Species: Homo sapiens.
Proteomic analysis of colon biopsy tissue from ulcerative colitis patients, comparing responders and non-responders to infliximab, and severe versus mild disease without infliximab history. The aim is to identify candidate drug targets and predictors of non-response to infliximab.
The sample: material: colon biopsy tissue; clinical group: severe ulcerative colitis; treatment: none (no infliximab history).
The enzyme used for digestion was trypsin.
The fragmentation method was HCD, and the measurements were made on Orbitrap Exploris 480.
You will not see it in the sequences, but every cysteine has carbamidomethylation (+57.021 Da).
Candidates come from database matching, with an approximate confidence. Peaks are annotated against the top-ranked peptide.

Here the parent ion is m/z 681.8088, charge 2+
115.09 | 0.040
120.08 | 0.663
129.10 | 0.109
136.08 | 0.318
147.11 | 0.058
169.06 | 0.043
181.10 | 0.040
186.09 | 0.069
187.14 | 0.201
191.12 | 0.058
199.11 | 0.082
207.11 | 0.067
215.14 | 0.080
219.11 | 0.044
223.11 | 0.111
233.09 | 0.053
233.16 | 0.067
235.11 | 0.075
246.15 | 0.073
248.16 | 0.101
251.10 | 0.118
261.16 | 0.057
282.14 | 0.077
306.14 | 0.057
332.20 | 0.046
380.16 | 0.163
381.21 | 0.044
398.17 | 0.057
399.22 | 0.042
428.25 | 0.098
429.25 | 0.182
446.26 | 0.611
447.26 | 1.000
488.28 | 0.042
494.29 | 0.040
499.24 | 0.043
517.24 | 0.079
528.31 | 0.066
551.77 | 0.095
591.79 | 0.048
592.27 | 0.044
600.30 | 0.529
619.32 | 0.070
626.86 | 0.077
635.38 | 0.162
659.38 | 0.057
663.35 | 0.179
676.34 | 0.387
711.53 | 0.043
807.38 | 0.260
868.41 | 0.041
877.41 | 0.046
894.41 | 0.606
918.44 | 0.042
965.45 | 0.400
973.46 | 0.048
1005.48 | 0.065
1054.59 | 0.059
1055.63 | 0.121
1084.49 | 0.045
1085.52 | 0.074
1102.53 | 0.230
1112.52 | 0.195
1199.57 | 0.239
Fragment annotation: 246.15 (y2); 488.28 (y4); 619.32 (y5); 676.34 (y6); 807.38 (y7); 894.41 (y8); 965.45 (y9); 1112.52 (y10); 251.10 (b2); 398.17 (b3); 233.09 (b2-H2O); 380.16 (b3-H2O); 223.11 (a2); 191.12 (int. FA-CO); 207.11 (int. SF-CO); 219.11 (int. FA); 235.11 (int. SF); 306.14 (int. SFA); 120.08 (immonium F); 136.08 (immonium Y)
Match: YSFASMGMLEAR
Match probability: 99%
Chemical formula: C59H91N15O18S2
Theoretical neutral mass: 1361.6108 Da
Error: -5.7 ppm
Backbone bonds with an ion: 8 of 11
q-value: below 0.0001
Source protein: Dipeptidyl peptidase 1 (CTSC, P53634)
Residues: 259-270
Measured neutral mass: 1361.603 Da
Order not shown by the fragments: Y1-S2, L9-E10, A11-R12